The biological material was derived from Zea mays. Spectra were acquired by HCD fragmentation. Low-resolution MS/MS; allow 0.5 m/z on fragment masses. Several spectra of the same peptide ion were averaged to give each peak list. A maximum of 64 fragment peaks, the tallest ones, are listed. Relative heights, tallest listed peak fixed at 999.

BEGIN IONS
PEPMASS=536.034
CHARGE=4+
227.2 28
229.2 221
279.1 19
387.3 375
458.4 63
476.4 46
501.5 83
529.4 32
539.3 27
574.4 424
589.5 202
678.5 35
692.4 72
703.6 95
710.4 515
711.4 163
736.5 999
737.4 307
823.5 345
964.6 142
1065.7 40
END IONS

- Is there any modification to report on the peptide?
  Negative.

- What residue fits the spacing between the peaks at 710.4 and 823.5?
  Spacing 113.1 -> leucine or isoleucine (L/I), residue mass 113.1.

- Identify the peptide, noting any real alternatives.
  RLSTDYIDLLQIHWPDR
Reliability: very high

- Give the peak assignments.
  * 736.5 = b6
* 710.4 = y5
* 387.3 = y3
* 823.5 = y6
* 737.4 = b6 M+1
* 589.5 = y9^2
* 711.4 = y5 M+1
* 964.6 = b8
* 703.6 = y11^2
* 692.4 = y5-H2O
* 458.4 = b4
* 476.4 = y7^2
* 539.3 = b9^2

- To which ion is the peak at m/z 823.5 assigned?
  That's y6 at m/z 823.5, in other words the last 6 residues (IHWPDR), charge 1+.